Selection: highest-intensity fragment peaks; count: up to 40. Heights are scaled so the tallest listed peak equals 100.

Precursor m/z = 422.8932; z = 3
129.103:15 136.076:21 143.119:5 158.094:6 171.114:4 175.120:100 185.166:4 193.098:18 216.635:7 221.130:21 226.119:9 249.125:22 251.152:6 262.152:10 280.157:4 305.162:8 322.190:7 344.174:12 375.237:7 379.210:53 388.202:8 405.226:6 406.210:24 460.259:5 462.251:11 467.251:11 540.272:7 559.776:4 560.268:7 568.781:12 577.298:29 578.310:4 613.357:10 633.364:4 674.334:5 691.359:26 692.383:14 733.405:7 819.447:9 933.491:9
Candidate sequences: {"LGYNKNW[Oxidation]LSR": 0.75}
Fragment ions: 175.120 is y1, 262.152 is y2, 375.237 is y3, 691.359 is y5, 819.447 is y6, 933.491 is y7, 467.251 is y7^2+, 577.298 is y9^2+, 171.114 is b2, 158.094 is y1-NH3, 280.157 is y4-H2O^2+, 674.334 is y5-NH3, 540.272 is y8-NH3^2+, 568.781 is y9-NH3^2+, 143.119 is a2, 406.210 is int YNK, 136.076 is immonium Y

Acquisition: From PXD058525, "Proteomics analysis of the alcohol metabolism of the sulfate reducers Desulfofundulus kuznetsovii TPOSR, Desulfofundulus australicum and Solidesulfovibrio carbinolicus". Recorded for this sample: material: cells; genotype: wild type; treatment: electron donor: ethanol; dose: 20 mM; medium: sulfate basal medium with cobalt and vitamin B12; time: mid-exponential phase. Enzymatic digestion was performed using trypsin. Recorded with HCD fragmentation (instrument: Orbitrap Exploris 480).